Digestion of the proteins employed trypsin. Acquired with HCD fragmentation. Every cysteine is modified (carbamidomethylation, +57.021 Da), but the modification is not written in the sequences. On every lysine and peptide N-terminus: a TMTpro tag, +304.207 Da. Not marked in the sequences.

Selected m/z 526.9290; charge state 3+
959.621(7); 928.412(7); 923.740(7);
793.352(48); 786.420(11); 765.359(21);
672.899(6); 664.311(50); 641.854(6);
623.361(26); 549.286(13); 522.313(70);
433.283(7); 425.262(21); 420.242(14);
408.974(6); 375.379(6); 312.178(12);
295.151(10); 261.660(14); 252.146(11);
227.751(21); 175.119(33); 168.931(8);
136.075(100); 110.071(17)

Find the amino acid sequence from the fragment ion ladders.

A neutral mass of 1577.765 Da follows from the precursor at m/z 526.9290 with charge 3+.

Reading the y ions from the C-terminus, with water plus a proton (19.018) as the start:
y1 175.119: +156.101 = R
y2 312.178: +137.059 = H
y3 425.262: +113.084 = L/I
y4 522.313: +97.051 = P
y5 623.361: +101.048 = T
y6 786.420: +163.059 = Y
Difference between MH+ and the last y ion: 792.35 = a gap of unknown composition

Starting from a proton (1.007), the b series reads from the N-terminus:
b1 420.242: +419.235 = D with the terminal +304.21
b2 549.286: +129.044 = E
b3 664.311: +115.025 = D
b4 793.352: +129.041 = E

Peptide matched to the spectrum: DEDEYTPLHR, computed mass 1577.765 Da. The masses do not tell L from I, so that choice is not read from the ladders.

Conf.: 0.99
Matched peaks:
mz,ion
175.119,y(1)+
312.178,y(2)+
425.262,y(3)+
522.313,y(4)+
261.660,y(4)++
623.361,y(5)+
786.420,y(6)+
420.242,b(1)+
549.286,b(2)+
664.311,b(3)+
793.352,b(4)+
295.151,y(2)-NH3+
765.359,a(4)+
110.071,imm. H
136.075,imm. Y